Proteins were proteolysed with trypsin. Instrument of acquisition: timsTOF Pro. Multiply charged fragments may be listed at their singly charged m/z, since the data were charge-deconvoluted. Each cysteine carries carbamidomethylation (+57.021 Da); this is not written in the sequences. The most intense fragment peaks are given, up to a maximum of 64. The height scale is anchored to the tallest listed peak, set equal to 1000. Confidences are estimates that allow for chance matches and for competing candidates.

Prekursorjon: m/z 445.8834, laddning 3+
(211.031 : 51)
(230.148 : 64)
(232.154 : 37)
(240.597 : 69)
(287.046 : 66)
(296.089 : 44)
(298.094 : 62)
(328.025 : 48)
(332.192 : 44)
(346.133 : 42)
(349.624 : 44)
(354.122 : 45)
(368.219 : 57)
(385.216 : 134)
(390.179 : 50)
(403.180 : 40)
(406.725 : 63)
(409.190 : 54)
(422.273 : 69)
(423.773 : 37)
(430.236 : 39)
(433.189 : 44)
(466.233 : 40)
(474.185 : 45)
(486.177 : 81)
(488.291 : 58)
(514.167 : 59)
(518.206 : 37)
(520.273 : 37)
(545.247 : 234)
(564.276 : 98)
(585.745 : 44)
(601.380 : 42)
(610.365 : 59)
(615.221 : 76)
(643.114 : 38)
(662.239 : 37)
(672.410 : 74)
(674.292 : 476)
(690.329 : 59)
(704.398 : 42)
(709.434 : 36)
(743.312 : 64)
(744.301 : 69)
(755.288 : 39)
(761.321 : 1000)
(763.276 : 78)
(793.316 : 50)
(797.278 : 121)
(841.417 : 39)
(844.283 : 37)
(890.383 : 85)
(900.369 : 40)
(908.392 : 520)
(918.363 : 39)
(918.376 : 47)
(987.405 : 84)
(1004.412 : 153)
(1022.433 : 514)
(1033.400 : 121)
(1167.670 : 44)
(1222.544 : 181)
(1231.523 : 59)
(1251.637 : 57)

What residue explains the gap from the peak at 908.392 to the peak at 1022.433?
Peak-to-peak difference 114.041; matches asparagine (N), residue mass 114.043.

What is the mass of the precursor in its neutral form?
Using (m/z − 1.00728) × 3, the mass is 1334.628 Da.

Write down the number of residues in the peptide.
11 residues in total.

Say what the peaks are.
{"y6": 761.321, "y7": 908.392, "y8": 1022.433, "y5": 674.292, "y4": 545.247, "y10": 1222.544, "y8-H2O": 1004.412, "y3": 385.216, "y7-H2O": 890.383, "y6-NH3": 744.301, "y2-H2O": 230.148, "y6-H2O": 743.312, "internal CH": 298.094, "internal SECH": 514.167}

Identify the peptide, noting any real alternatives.
LSLNFSECHTK [0.99]